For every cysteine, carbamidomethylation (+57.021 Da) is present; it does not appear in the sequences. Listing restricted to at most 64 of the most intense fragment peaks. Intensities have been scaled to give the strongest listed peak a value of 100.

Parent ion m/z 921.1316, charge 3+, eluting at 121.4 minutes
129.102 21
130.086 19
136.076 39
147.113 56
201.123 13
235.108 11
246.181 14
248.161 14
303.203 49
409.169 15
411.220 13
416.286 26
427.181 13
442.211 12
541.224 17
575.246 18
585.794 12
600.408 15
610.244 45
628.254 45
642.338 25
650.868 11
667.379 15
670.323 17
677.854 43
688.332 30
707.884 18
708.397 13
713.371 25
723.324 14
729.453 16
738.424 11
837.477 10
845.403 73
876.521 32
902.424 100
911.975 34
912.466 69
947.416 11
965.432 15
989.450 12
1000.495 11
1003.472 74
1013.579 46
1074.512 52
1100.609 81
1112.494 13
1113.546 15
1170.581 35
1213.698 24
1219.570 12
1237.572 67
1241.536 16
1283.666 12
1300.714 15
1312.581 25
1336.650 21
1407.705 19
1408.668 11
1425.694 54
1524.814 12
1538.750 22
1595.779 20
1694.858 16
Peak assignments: y1-H2O = 129.10 | y1-NH3 = 130.09 | imm Y = 136.08 | y1 = 147.11 | int(TV) = 201.12 | int(YA) = 235.11 | y2 = 248.16 | y3 = 411.22 | b5-H2O = 442.21 | b6 = 575.25 | b7-H2O = 670.32 | b7 = 688.33 | y7 = 845.40 | y8 = 902.42 | y9 = 1003.47 | y10 = 1074.51 | b12 = 1113.55 | b13 = 1170.58 | y11-H2O = 1219.57 | y11 = 1237.57 | b14 = 1283.67 | y12 = 1336.65 | b17 = 1524.81
Potential peptides:
#1 AMGTVDIGPGTLGLAAVYATGPSSYYTK: 0.99
Modifications: none | Error: +1.8 ppm | Bonds covered: 14 of 27 | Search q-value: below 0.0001

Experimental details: Proteolysis was carried out with trypsin. Which instrument and fragmentation? Orbitrap Exploris 480 and HCD.